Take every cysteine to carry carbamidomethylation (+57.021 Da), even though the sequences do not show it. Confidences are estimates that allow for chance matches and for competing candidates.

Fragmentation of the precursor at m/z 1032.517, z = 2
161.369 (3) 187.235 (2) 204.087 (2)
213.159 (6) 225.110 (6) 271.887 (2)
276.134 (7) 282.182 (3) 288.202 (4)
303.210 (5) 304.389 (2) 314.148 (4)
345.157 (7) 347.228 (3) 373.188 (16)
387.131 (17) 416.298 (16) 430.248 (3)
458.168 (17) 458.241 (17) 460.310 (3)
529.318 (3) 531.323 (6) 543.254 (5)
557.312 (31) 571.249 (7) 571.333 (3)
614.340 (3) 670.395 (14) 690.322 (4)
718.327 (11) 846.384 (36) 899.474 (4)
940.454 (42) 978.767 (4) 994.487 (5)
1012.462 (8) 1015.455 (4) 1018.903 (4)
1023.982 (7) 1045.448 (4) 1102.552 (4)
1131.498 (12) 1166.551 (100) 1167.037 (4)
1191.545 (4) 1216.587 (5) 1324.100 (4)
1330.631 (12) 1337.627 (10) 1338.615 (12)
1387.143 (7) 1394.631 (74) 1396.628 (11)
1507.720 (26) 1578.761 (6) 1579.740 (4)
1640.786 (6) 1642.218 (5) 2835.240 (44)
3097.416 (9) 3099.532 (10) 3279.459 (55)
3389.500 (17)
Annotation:
940.454,y7
1166.551,y9
1337.627,y11
1394.631,y12
1507.720,y13
1578.761,y14
213.159,b2
373.188,b3
557.312,b5
670.395,b6
1102.552,y9-CH4SO
529.318,a5
345.157,CLA internal
458.241,CLAI internal
Possible identities:
#1 LVCLAIGGNPEPSLM(+15.99)WYK: probable, 90%
PTMs: oxidation on M15 | Share of listed intensity explained: 45% | Protein match: Nephrin (NPHS1, O60500) | Residues: 463-480 | Precursor neutral mass: 2063.019 Da | Order not fixed by the main ion series: L1-V2, G8-N9, P10-E11, P12-K18

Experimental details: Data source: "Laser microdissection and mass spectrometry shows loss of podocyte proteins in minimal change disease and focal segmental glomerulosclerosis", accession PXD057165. In terms of species, the sample is from Homo sapiens. Proteins were proteolysed with trypsin. Acquisition was done on Q Exactive.